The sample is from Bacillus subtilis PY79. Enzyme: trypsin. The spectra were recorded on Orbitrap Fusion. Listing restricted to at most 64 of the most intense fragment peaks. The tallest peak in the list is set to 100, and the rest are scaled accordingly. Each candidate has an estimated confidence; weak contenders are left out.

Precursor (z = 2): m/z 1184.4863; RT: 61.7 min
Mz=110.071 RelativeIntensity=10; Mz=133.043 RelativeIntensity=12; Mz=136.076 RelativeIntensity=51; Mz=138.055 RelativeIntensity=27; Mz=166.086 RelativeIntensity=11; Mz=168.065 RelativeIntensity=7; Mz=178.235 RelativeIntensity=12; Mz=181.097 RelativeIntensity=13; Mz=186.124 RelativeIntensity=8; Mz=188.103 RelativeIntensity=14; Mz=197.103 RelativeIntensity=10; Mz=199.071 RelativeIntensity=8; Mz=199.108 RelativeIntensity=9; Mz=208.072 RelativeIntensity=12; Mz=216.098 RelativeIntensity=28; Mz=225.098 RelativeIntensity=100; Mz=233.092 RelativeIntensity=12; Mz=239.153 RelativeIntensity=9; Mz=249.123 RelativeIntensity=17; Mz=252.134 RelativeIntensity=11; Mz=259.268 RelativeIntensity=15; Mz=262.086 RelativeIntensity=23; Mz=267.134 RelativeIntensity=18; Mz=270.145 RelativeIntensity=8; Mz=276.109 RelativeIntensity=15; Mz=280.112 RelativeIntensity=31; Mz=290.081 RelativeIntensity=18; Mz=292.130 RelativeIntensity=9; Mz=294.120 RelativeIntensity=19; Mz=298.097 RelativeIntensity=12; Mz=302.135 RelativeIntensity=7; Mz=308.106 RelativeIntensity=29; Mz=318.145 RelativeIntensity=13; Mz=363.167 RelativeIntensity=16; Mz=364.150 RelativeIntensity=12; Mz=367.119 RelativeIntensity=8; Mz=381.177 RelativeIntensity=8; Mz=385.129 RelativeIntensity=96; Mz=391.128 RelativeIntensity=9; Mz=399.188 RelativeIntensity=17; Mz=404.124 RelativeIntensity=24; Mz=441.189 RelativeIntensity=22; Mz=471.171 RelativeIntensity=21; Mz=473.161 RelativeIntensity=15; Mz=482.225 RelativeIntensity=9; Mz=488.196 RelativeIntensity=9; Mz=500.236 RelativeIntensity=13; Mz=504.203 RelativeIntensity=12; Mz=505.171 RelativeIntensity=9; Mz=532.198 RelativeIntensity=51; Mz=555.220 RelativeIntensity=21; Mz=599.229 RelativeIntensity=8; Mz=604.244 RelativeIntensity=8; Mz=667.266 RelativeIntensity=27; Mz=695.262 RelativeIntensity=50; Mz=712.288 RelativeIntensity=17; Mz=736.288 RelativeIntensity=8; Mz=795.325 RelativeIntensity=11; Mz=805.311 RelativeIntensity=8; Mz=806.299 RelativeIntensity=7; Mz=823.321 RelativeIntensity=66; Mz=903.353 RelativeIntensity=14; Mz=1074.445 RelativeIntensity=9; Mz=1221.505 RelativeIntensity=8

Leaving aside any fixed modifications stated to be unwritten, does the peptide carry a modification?
Yes. Present: carbamidomethylation on C3 and carbamidomethylation on C12.

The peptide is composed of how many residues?
Residue count: 19.

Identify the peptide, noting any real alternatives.
SHC[Carbamidomethyl]FYQPTAETC[Carbamidomethyl]ENVYNTF
Conf.: 0.99

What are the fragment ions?
ion	m/z
Imm-H	110.071
Imm-C(cam)	133.043
Imm-Y	136.076
y1	166.086
internal-PT-H2O	181.097
internal-NT-CO	188.103
a2	197.103
internal-PT	199.108
internal-NT	216.098
b2	225.098
y2-H2O	249.123
internal-PTA-H2O	252.134
internal-TC[Carbamidomethyl]	262.086
y2	267.134
internal-PTA	270.145
internal-C[Carbamidomethyl]F-CO	280.112
internal-C[Carbamidomethyl]E	290.081
internal-YQ	292.130
internal-HC[Carbamidomethyl]	298.097
internal-TAE	302.135
internal-C[Carbamidomethyl]F	308.106
y3-H2O	363.167
y3-NH3	364.150
b3-H2O	367.119
y3	381.177
b3	385.129
internal-ETC[Carbamidomethyl]	391.128
internal-PTAE	399.188
internal-C[Carbamidomethyl]EN	404.124
internal-C[Carbamidomethyl]FY	471.171
internal-PTAET	500.236
a4	504.203
internal-TC[Carbamidomethyl]EN	505.171
b4	532.198
internal-C[Carbamidomethyl]FYQ	599.229
a5	667.266
b5	695.262
a6	795.325
b6-H2O	805.311
b6	823.321
b7-NH3	903.353
b9-H2O	1074.445
b10	1221.505